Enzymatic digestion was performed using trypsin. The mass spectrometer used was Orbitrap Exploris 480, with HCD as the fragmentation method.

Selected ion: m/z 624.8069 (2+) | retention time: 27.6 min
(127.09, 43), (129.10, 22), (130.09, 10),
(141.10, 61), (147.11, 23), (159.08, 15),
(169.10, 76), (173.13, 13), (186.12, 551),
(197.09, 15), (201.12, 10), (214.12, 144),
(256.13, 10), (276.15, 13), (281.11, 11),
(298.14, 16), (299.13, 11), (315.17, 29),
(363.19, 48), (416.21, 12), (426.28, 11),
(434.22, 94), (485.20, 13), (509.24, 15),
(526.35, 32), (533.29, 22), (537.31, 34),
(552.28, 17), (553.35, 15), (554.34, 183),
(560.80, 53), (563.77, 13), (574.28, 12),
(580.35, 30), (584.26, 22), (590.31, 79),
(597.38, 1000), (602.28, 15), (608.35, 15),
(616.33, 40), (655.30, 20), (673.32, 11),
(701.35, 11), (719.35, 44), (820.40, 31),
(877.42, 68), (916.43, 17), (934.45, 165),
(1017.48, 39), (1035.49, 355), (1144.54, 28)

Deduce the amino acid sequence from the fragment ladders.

The precursor at m/z 624.8069 with charge 2+ has a neutral mass of 1247.599 Da.

From the C-terminus, the y series, with water plus one proton (19.018) as its origin:
y1 147.11: +128.09 = K
y2 276.15: +129.04 = E
y3 363.19: +87.04 = S
y4 434.22: +71.03 = A
y5 533.29: +99.07 = V
y6 590.31: +57.02 = G
y7 719.35: +129.04 = E
y8 820.40: +101.05 = T
y9 877.42: +57.02 = G
y10 934.45: +57.03 = G
y11 1035.49: +101.04 = T
What remains between the final y ion and the whole peptide (MH+)? 213.12 = a gap, perhaps G + R, or N + V

Stepping through the b ions from the N-terminus, beginning from a proton (1.007):
b2 214.12: +213.11 = a gap, perhaps G + R, or N + V
b3 315.17: +101.05 = T

Together the steps give (213.11 Da)TGGTEGVASEK, with each open stretch written as its mass.

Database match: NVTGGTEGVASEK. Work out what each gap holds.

213.11 Da is NV, whose residues add up to 213.111.
Its calculated mass is 1247.599 Da, and the precursor gives 1247.599.

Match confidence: 0.99
Fragment ions:
ion	m/z
y1-H2O+	129.10
y1-NH3+	130.09
y1+	147.11
TG internal	159.08
VT-CO internal	173.13
a2+	186.12
b2-NH3+	197.09
VT internal	201.12
b2+	214.12
y2+	276.15
b3-NH3+	298.14
b3+	315.17
y3+	363.19
y4-H2O+	416.21
y4+	434.22
y11-H2O++	509.24
y5+	533.29
y6+	590.31
y7-H2O+	701.35
y7+	719.35
y8+	820.40
y9+	877.42
y10-H2O+	916.43
y10+	934.45
y11-H2O+	1017.48
y11+	1035.49